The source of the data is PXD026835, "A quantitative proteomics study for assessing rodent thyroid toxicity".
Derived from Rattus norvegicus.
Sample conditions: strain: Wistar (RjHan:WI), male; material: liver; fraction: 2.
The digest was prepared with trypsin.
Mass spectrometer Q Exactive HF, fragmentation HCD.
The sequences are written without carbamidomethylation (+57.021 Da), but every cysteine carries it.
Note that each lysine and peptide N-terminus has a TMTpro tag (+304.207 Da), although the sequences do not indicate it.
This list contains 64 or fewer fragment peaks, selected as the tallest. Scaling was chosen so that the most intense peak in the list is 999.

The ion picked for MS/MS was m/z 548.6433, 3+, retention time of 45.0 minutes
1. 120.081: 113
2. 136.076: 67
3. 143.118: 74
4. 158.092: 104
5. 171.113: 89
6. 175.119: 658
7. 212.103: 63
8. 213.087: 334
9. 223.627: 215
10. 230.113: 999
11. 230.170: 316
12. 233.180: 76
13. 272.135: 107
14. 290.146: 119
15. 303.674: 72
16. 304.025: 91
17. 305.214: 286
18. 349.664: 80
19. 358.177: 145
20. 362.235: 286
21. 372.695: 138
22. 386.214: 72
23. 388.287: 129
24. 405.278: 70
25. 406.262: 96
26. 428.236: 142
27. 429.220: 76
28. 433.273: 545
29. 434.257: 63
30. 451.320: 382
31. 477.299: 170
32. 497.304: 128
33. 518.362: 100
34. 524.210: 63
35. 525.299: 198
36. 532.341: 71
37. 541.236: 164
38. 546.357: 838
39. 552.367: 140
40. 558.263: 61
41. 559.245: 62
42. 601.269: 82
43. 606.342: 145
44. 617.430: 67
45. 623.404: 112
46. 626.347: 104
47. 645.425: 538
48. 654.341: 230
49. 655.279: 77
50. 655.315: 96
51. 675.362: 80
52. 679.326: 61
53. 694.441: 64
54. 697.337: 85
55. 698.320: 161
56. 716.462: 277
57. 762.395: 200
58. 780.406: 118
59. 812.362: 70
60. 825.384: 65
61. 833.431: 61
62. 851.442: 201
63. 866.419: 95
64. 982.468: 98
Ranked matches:
- GALVAVNPGDRDR: firm, 99%
Modified residues: only the fixed ones
Formula: C63[13C]7H119N21[15N]2O22
Intensity explained: 50%
Bond coverage: 9 of 12
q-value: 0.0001
Measured neutral mass: 1642.908 Da
Matched peaks:
y_1 175.119
y_2 290.146
y_3++ 223.627
y_6++ 358.177
b_1 362.235
b_2 433.273
b_3 546.357
b_4 645.425
b_5 716.462
y_1-NH3 158.092
y_2-H2O 272.135
y_3-H2O 428.236
y_3-NH3 429.220
y_5-NH3 601.269
y_6-H2O 697.337
y_6-NH3 698.320
y_6-NH3++ 349.664
y_7-NH3 812.362
y_9-NH3 982.468
a_2 405.278
a_3 518.362
a_4 617.430
internal VA-CO 143.118
internal VA 171.113
internal NP 212.103
internal PGDRD 541.236
cleaved tag 305.214